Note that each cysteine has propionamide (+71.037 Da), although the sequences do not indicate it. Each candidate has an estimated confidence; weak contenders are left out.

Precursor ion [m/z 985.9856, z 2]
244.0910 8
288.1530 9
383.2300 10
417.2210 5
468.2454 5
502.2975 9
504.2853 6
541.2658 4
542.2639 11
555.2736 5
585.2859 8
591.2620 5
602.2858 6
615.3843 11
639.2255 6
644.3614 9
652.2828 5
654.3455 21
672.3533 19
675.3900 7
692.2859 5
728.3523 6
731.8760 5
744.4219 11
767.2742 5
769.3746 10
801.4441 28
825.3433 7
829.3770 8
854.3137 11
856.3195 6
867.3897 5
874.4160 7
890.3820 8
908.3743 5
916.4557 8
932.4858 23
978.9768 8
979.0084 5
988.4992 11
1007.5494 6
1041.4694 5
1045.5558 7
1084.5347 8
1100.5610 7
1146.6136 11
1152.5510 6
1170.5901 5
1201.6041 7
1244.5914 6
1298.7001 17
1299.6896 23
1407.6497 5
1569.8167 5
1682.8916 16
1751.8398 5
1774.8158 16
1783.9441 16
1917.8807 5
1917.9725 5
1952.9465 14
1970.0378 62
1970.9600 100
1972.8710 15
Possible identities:
1) FSLSCSETLMGELGNIAK	strong
PTMs: only the fixed ones | Molecular formula: C84H139N21O29S2 | Calculated monoisotopic mass: 1969.9489 Da | Mass error: +3.9 ppm | Share of listed intensity explained: 29% | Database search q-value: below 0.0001 | Protein: Guanine deaminase (GDA, Q9Y2T3) | Protein positions: 214-231 | Taxon: Homo sapiens | Neutral mass: 1969.957 Da | Residues whose order the peaks leave open: F1-E7, T8-L9, G14-K18
Fragment matches: y5 = 502.2975, b5-H2O = 591.2620, y6 = 615.3843, y7 = 744.4219, y8 = 801.4441, b7 = 825.3433, b8-H2O = 908.3743, y9 = 932.4858, y11 = 1146.6136, precursor = 1970.9600

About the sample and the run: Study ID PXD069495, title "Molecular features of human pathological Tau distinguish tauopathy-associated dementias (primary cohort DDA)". The sample is from Homo sapiens. Sample details: material: cerebral cortex; clinical group: chronic traumatic encephalopathy; extract: sarkosyl-insoluble fraction. For digestion, trypsin was used. Run on timsTOF Pro.